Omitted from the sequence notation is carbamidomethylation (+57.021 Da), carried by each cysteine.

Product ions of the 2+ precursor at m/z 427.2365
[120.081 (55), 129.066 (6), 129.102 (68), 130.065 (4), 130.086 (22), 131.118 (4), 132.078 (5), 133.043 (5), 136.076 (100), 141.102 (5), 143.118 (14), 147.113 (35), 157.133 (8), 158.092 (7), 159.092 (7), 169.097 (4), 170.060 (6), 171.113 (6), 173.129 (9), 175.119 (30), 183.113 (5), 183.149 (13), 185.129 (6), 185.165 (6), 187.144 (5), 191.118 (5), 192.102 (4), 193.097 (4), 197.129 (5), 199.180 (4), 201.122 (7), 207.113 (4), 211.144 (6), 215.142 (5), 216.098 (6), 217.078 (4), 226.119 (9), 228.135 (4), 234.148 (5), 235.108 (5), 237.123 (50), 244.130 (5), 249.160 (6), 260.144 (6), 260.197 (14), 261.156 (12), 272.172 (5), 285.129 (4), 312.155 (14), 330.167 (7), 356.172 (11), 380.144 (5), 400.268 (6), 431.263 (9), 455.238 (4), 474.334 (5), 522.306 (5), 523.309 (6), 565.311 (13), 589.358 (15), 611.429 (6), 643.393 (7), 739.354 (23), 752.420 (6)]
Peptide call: TYDTLIK
Certainty: 98%
Modified residues: none
Molecular formula: C39H64N8O13
Mass error: -1.0 ppm
Explained intensity: 45%
Protein: Leucine rich pentatricopeptide repeat containing (LRPPRC, A0A8V0ZKH6)
Location: 1093-1099
Peak labels:
ion	m/z
y(1)-18	129.102
y(1)-17	130.086
immonium Y	136.076
y(1)	147.113
a(2)	237.123
y(2)	260.197
int DTL-18	312.155
int DTL	330.167
b(3)	380.144
y(4)	474.334
y(5)	589.358
y(6)	752.420

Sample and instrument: organism=Gallus gallus. Recorded for this sample: material: enrichment culture cell pellet from caecal digesta; treatment: 13C-labelled myo-inositol, 1 mM; dose: 1 mM; time: 8 hour incubation; medium: anaerobic minimal medium, 39 °C. Protease used: trypsin. Spectra from Q Exactive HF, fragmentation method HCD.